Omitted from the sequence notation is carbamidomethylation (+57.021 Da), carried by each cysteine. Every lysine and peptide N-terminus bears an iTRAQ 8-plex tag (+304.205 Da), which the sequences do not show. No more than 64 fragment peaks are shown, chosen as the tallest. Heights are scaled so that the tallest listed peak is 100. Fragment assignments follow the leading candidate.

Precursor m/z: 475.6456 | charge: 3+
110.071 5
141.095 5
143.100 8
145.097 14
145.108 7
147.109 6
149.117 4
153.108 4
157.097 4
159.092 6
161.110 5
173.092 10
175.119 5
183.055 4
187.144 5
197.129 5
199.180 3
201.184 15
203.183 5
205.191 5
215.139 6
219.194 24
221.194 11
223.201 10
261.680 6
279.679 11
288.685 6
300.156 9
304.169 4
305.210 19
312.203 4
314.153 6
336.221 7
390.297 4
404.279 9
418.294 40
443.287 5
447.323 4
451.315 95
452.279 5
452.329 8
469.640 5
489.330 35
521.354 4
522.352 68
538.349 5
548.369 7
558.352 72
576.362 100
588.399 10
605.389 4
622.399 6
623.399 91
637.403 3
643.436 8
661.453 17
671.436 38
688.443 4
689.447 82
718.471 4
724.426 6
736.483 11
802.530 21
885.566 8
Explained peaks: y1 451.315; y2 522.352; y2++ 261.680; y3 623.399; y3++ 312.203; y4 736.483; b1 418.294; b2 489.330; b3 576.362; b4 689.447; b5 802.530; y3-H2O 605.389; y4-H2O 718.471; b3-H2O 558.352; b4-H2O 671.436; b6-H2O 885.566; a1 390.297; a3 548.369; a4 661.453; parent-H2O+++ 469.640; TA-CO internal 145.097; TA internal 173.092; IT-CO internal 187.144; IT-H2O internal 197.129; IT internal 215.139; whole tag 305.210
Assignment: LASLITAK (secure)
Precursor error: -5.2 ppm | Bond coverage: 7 of 7 | Protein match: Farnesoic acid O-methyl transferase domain-containing protein (PTTT1_LOCUS7579, A0A8J9SWZ0) | Protein positions: 237-244 | Taxon: Phaeodactylum tricornutum | Precursor neutral mass: 1423.915 Da

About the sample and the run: The sample is from Phaeodactylum tricornutum. Conditions of this sample: material: cells. Protease used: trypsin. Instrument | LTQ Orbitrap Velos.